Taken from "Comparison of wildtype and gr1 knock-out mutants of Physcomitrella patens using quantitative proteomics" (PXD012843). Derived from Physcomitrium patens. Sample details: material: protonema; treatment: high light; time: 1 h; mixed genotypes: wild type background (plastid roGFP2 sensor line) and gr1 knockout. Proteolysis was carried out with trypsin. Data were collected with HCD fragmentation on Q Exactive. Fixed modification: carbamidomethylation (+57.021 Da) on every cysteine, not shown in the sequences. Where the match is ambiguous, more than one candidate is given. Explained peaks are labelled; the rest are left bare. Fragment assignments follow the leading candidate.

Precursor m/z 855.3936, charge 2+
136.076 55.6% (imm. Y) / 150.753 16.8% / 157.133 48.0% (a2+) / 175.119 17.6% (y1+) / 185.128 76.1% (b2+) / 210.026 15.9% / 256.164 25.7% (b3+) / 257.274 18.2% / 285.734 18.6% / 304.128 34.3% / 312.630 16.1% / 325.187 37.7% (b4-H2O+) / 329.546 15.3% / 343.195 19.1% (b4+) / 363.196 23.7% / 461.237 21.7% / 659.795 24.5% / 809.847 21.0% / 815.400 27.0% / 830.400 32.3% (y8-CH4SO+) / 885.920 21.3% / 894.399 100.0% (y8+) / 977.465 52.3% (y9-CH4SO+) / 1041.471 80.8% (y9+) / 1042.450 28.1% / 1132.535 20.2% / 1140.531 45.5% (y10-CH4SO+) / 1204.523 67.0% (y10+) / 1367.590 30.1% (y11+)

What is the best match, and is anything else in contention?
ALASYYFGSEEAM(ox)VR (0.99)